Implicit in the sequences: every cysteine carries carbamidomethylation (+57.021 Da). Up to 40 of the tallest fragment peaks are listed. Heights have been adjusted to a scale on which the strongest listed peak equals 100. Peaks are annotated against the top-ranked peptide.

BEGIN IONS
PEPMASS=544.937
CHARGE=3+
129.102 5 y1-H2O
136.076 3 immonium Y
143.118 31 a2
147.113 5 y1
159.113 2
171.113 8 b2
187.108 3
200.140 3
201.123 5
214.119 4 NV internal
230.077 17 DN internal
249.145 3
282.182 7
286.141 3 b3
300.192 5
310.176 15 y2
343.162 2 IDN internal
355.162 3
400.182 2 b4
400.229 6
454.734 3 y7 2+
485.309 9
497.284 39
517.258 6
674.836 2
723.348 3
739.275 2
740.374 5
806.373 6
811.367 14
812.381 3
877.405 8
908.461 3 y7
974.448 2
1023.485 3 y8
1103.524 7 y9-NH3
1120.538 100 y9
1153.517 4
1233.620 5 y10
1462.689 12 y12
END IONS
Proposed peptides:
  GIDNIPDNVRNDYK [99%]
Calculated mass: 1631.7903 Da; Explained intensity: 62%; Bonds covered: 8 of 13; Measured neutral mass: 1631.789 Da

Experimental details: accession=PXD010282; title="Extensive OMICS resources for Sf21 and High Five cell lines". Species in the dataset: Spodoptera frugiperda and Trichoplusia ni. Sample conditions: strain: High Five; material: cells; extract: tryptic peptides, high pH reversed-phase prefractionated; method: MaxQuant Andromeda peak list, HCD FTMS. The proteins had been digested by trypsin. Charge deconvolution was applied to those fragments whose charge was readable.